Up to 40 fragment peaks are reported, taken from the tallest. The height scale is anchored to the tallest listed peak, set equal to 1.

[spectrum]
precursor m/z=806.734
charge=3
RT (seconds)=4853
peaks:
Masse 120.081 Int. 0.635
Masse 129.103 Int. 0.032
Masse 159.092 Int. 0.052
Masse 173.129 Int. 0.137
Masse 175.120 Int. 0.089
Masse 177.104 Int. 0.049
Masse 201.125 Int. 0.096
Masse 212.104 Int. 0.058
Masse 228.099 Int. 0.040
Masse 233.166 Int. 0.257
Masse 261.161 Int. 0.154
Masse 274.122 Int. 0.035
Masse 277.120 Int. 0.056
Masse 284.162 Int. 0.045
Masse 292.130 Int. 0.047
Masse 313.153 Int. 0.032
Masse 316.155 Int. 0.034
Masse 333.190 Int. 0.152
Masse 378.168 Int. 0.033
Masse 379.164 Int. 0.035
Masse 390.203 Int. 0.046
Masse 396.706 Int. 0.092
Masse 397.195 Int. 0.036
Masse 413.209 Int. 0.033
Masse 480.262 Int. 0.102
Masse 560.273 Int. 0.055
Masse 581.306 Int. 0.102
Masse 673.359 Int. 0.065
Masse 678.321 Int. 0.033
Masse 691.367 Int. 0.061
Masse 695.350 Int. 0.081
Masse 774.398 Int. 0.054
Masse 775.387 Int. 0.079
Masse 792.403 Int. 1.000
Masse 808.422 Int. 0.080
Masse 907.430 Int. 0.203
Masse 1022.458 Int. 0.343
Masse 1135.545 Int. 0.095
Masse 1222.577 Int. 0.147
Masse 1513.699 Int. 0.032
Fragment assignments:
792.40 → y7
120.08 → immonium F
1022.46 → y9
233.17 → a2
907.43 → y8
261.16 → b2
333.19 → y3
1222.58 → y11
173.13 → internal SL-CO
480.26 → y4
581.31 → y5
201.13 → internal SL
1135.55 → y10
396.71 → y7++
175.12 → y1
695.35 → y6
673.36 → b6-H2O
691.37 → b6
212.10 → internal PN
277.12 → internal FE
560.27 → b5-H2O
774.40 → y7-H2O
292.13 → internal SGF
390.20 → b3
379.16 → internal SGFS
274.12 → internal SGF-H2O
378.17 → internal FET
678.32 → y6-NH3
313.15 → internal PNT
1513.70 → y14
Hits: {"LFETSLLTSGFSLDDPNTFGTR": 0.99}
Modifications: none | Molecular formula: C108H164N26O37 | Theoretical neutral mass: 2417.1751 Da | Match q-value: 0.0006 | Measured neutral mass: 2417.180 Da | Termini: one end was not made by the enzyme

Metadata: Proteins were proteolysed with trypsin. The data were collected using HCD fragmentation.